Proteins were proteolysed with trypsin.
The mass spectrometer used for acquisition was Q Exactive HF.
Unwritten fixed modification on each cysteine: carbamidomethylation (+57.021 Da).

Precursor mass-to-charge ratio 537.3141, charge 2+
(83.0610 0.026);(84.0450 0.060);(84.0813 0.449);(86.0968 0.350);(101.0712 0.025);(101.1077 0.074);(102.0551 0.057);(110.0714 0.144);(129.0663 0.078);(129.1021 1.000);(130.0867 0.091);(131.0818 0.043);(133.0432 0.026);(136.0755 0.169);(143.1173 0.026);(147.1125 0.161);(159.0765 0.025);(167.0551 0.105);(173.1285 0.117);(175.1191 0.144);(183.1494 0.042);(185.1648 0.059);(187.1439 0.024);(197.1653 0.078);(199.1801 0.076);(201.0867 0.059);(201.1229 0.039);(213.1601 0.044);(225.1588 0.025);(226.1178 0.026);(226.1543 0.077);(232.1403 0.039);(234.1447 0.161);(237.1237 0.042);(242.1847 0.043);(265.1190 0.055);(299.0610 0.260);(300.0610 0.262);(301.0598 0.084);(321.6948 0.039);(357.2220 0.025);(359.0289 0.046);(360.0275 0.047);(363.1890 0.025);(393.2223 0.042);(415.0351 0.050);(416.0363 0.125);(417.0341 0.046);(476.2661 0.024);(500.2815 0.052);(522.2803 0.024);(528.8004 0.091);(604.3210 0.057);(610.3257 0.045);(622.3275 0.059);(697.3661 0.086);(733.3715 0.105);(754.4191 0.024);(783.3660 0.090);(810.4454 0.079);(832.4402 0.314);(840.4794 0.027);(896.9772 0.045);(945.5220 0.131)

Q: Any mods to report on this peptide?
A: No, none.

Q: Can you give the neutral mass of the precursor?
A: 1072.614 Da, where the mass equals 2 times (m/z − 1.00728).

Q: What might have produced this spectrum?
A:
1) KIVEQLESK (very strong)

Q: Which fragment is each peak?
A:
mz,ion
147.1125,y1
234.1447,y2
363.1890,y3
476.2661,y4
604.3210,y5
733.3715,y6
832.4402,y7
945.5220,y8
242.1847,b2
840.4794,b7
129.1021,y1-H2O
130.0867,y1-NH3
225.1588,b2-NH3
101.1077,a1
528.8004,parent-NH3 2+
84.0450,immonium E-H2O
84.0813,immonium K-NH3
86.0968,immonium L/I
101.0712,immonium Q
102.0551,immonium E

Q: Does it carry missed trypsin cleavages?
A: missed=1; after K1.

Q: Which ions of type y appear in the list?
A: y1, y2, y3, y4, y5, y6, y7 and y8.

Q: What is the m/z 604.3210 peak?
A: Identity of m/z 604.3210: y5 - the last 5 residues (QLESK), charge 1+.